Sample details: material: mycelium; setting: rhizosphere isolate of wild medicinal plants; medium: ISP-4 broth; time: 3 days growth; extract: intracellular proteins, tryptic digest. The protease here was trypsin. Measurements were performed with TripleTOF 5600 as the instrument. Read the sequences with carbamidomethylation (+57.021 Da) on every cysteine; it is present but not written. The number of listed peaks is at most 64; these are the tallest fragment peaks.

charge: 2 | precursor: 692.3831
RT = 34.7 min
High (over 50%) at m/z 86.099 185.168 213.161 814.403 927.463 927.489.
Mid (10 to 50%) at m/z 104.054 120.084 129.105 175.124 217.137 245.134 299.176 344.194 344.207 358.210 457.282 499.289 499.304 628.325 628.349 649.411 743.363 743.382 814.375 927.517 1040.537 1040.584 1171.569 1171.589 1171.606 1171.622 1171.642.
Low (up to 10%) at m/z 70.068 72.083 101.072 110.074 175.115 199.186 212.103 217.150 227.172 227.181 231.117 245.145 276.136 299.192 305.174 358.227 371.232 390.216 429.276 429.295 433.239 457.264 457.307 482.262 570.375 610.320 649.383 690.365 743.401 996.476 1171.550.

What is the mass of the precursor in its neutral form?
1382.752 Da [(m/z − 1.00728) × 2].

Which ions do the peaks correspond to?
70.068 (imm P), 72.083 (imm V), 86.099 (imm L/I), 104.054 (imm M), 185.168 (a2), 212.103 (internal PN), 213.161 (b2), 217.137 (internal ML-CO), 231.117 (internal VM), 245.134 (internal ML), 344.194 (b3), 429.295 (a4), 457.282 (b4), 499.304 (y4), 570.375 (b5), 610.320 (y5-H2O), 628.349 (y5), 743.363 (y6), 814.403 (y7), 927.489 (y8), 1040.584 (y9), 1171.622 (y10)

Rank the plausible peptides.
- IVMLLADEPNIR (0.99)

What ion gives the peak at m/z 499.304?
m/z 499.304 corresponds to y4, i.e. the last 4 residues (PNIR), charge 1+.

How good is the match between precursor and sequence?
Calculated m/z: 692.3869; error: -5.4 ppm.

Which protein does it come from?
Aspartate--tRNA ligase (aspS, A0A927BKH5), residues 536 to 547.